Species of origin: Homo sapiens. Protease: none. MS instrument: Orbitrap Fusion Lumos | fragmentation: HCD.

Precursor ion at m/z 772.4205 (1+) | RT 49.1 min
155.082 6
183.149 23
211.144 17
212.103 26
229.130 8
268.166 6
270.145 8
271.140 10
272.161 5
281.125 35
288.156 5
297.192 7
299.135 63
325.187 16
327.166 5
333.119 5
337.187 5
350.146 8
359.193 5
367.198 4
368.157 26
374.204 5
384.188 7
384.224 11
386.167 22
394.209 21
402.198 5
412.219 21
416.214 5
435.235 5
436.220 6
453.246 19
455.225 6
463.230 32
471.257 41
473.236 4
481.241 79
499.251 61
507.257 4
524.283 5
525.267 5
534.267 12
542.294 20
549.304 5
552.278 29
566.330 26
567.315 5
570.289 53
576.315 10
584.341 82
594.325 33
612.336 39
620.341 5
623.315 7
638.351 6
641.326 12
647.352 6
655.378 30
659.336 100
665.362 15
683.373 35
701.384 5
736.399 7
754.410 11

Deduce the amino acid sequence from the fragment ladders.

With a charge of 1+, the precursor at m/z 772.4205 amounts to 771.413 Da as a neutral molecule.

b series, N-terminal residue first, counted from a proton (1.007):
b2 211.144: +210.137 = maybe L/I + P; order not shown
b3 268.166: +57.022 = G
b4 325.187: +57.021 = G
b5 412.219: +87.032 = S
b6 499.251: +87.032 = S
b7 612.336: +113.085 = L/I
b8 683.373: +71.037 = A
What remains between the final b ion and the whole peptide (MH+, less water)? 71.04 = A

Partial sequence: (210.137 Da)GGSSLAA. Leu and Ile weigh the same, so both are written L.

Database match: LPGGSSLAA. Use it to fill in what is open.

Gap 210.137 -> LP (210.137)
Total: 771.413 Da calculated, 771.413 Da from the precursor.

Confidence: good
Alternative assignments: PGGSSLAAL - speculative
Assigned peaks for the leading candidate: 155.082 internal PG, 183.149 a2, 211.144 b2, 212.103 internal PGG, 268.166 b3, 270.145 internal SSL-H2O, 272.161 internal SLA, 288.156 internal SSL, 297.192 a4, 299.135 internal PGGS, 325.187 b4, 359.193 internal SSLA, 384.224 a5, 386.167 internal PGGSS, 394.209 b5-H2O, 412.219 b5, 471.257 a6, 481.241 b6-H2O, 499.251 b6, 584.341 a7, 594.325 b7-H2O, 612.336 b7, 641.326 y8-H2O, 655.378 a8, 659.336 y8, 665.362 b8-H2O, 683.373 b8, 754.410 p-H2O